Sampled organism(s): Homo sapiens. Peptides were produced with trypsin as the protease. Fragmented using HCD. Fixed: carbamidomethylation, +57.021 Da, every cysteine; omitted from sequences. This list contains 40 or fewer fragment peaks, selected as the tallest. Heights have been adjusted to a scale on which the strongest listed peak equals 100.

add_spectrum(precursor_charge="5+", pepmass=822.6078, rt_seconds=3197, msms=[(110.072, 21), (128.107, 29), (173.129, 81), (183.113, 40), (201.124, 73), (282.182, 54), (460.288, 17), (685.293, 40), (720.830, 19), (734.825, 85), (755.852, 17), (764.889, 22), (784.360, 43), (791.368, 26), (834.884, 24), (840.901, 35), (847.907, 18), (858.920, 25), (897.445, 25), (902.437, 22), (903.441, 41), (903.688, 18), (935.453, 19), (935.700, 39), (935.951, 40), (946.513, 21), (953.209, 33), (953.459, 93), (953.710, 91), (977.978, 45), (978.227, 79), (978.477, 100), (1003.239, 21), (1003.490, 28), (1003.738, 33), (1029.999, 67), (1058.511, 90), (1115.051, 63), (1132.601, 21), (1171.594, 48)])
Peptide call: VTVAESSSDGRGDNVGHVIIGPSASGMGTTHWNQMLATLR
Probability correct: 0.90
Modifications: none; Molecular formula: C172H278N54O59S2; Calculated mass: 4107.9855 Da; Precursor mass error: +4.2 ppm; Explained intensity: 40%; Backbone bonds with an ion: 12 of 39; Protein: Synaptotagmin-12 (SYT12, Q8IV01); Protein positions: 370-409; Protein's organism: Homo sapiens; Precursor neutral mass: 4108.003 Da
Peak identities:
1058.511 y20^2+
173.129 a2
201.124 b2
1029.999 y19^2+
1115.051 y21^2+
282.182 b3-H2O
1171.594 y22^2+
183.113 b2-H2O
858.920 y15^2+
834.884 b17^2+
902.437 y16^2+
764.889 y13^2+
110.072 H immonium
946.513 y8
1132.601 y9
460.288 y4